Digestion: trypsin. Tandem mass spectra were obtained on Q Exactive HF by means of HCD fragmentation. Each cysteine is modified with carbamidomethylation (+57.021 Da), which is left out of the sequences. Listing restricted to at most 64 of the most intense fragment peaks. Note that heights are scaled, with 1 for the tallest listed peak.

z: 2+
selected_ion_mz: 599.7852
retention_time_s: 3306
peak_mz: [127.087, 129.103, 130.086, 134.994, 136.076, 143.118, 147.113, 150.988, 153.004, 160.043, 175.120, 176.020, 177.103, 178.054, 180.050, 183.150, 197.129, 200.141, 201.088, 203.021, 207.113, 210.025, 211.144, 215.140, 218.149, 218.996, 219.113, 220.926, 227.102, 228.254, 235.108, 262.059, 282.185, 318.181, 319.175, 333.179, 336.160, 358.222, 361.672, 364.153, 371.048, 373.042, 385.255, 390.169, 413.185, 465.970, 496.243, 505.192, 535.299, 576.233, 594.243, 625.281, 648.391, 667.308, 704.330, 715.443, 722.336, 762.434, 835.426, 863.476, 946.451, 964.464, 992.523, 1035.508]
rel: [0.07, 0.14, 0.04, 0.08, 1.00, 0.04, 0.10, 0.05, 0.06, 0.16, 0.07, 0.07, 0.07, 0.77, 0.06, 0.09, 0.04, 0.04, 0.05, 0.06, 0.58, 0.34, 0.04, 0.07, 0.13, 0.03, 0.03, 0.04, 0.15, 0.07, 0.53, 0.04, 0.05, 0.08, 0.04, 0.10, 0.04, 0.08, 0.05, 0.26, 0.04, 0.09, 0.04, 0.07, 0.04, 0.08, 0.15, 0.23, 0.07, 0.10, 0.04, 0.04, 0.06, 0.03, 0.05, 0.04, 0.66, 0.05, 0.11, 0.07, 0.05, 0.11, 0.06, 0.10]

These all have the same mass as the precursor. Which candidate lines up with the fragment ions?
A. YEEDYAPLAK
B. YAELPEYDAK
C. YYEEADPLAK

B, sequence YAELPEYDAK. The b and y ion matches total 3 for A, 12 for B and 3 for C.

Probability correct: 0.99
What each peak is:
| m/z | ion |
|---|---|
| 129.103 | y1-H2O |
| 130.086 | y1-NH3 |
| 136.076 | imm Y |
| 147.113 | y1 |
| 183.150 | int. LP-CO |
| 200.141 | y2-H2O |
| 201.088 | int. AE |
| 207.113 | a2 |
| 211.144 | int. LP |
| 218.149 | y2 |
| 227.102 | int. PE |
| 235.108 | b2 |
| 333.179 | y3 |
| 336.160 | a3 |
| 361.672 | y6^2 |
| 364.153 | b3 |
| 390.169 | int. PEY |
| 496.243 | y4 |
| 505.192 | int. PEYD |
| 576.233 | int. PEYDA |
| 625.281 | y5 |
| 704.330 | y6-H2O |
| 722.336 | y6 |
| 835.426 | y7 |
| 946.451 | y8-H2O |
| 964.464 | y8 |
| 1035.508 | y9 |